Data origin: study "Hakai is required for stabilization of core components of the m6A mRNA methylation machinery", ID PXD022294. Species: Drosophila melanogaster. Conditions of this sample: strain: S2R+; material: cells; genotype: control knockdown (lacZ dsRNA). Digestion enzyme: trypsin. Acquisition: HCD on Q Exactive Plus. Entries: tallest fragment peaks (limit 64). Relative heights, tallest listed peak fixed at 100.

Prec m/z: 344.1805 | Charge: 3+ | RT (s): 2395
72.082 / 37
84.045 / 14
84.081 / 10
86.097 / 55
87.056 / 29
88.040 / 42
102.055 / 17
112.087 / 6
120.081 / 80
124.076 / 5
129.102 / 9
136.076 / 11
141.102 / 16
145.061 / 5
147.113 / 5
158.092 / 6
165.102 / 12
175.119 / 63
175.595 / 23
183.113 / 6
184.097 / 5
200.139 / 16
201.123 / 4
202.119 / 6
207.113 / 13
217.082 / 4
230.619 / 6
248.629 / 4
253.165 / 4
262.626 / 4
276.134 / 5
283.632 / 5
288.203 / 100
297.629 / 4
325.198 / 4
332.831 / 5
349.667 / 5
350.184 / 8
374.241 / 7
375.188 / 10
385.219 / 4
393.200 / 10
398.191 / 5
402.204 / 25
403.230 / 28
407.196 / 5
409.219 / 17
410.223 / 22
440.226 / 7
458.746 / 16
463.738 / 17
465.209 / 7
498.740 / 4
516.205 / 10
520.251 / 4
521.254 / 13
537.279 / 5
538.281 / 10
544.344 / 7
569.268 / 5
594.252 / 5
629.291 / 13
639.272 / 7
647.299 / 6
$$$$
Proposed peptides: {"NLRDEDLR": 0.99}
Modified residues: none | Calculated mass: 1029.5203 Da | Matched intensity: 51% | Bond coverage: 6 of 7 | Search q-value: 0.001 | Protein: Uncharacterized protein DmX (Rbcn-3A, Q24593) | Protein positions: 1548-1555 | Organism: Drosophila melanogaster | Neutral mass: 1029.520 Da
What each peak is: immonium E-H2O 84.045, immonium L/I 86.097, a1 87.056, immonium D 88.040, immonium E 102.055, immonium R-NH3 112.087, y1-NH3 158.092, y1 175.119, a2 200.139, y3++ 202.119, y2 288.203, y3-H2O 385.219, y6-H2O++ 393.200, y6++ 402.204, y3 403.230, y7++ 458.746, int RDED 516.205, y5-H2O 629.291, y5 647.299